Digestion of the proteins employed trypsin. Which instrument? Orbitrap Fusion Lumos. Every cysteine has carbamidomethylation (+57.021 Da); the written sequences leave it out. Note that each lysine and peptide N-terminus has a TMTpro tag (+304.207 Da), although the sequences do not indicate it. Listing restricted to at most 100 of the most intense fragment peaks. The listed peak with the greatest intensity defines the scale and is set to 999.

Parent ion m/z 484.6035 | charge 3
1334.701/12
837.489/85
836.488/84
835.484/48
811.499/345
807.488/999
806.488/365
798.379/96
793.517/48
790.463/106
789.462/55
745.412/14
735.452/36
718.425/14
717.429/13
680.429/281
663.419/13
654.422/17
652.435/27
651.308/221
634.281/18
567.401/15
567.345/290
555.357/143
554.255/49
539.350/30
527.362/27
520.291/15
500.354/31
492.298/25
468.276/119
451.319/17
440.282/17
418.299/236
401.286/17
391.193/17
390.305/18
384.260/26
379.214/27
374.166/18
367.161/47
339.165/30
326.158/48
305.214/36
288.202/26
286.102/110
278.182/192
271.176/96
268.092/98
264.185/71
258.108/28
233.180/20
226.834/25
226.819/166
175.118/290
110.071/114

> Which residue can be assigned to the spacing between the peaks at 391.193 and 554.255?
Gap of 163.062 observed, consistent with residue mass 163.063 for tyrosine (Y).

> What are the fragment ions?
y_1 175.118, y_3 391.193, y_4 554.255, y_5 651.308, y_5^2 326.158, y_6 798.379, b_1 418.299, b_2 555.357, b_2^2 278.182, b_3 654.422, y_3-NH3 374.166, y_5-NH3 634.281, a_1 390.305, a_2 527.362, H immonium 110.071, whole tag 305.214

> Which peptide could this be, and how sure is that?
LHVFPYSER
Reliability: 0.90
Other contenders: IHVFPYSER (0.05)
The I/L forms fit the peaks equally well.

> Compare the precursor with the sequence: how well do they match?
Theoretical m/z = 484.6037, thus error = -0.5 ppm.

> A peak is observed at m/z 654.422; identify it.
m/z 654.422 is assigned as b_3, that is, the first 3 residues (LHV), charge 1+.

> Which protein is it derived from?
Fe-S oxidoreductase (Bd1940, Q6MLR6), residues 327 to 335.

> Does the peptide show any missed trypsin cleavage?
No.